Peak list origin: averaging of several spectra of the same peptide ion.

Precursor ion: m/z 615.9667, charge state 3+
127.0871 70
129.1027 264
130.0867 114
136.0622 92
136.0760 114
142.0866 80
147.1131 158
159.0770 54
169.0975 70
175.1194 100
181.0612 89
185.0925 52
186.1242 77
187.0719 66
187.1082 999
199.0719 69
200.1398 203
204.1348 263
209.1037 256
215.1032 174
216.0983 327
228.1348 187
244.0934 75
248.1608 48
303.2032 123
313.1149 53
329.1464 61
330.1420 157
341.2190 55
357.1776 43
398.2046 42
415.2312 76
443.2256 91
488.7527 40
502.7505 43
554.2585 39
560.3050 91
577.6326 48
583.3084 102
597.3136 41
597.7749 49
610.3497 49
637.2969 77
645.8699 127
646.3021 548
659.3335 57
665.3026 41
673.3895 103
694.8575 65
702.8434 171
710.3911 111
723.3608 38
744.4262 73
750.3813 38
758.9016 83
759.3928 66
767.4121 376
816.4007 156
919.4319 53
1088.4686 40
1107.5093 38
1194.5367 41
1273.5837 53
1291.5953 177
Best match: DVNEAIRSH(+79.97)AIEQVGK
Reliability: 99%
Modified residues: phosphorylation on H9
Chemical formula: C74H125N24O29P
Matched intensity: 40%
Cleavages seen: 12 of 15
Protein match: Ketol-acid reductoisomerase (NADP(+)) (ilvC, P05793)
Position in protein: 460-475
Taxon: Escherichia coli
Matched peaks: 129.1027 y1-H2O, 130.0867 y1-NH3, 147.1131 y1, 186.1242 y2-H2O, 187.1082 a2, 204.1348 y2, 215.1032 b2, 303.2032 y3, 329.1464 b3, 357.1776 int(EQV), 443.2256 b8²⁺, 560.3050 y5, 577.6326 y15³⁺, 583.3084 precursor-H3PO4³⁺, 659.3335 y11²⁺, 673.3895 y6, 694.8575 y12²⁺, 744.4262 y7, 816.4007 y14²⁺

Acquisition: Species of origin: Escherichia coli. Tandem mass spectra were obtained by HCD.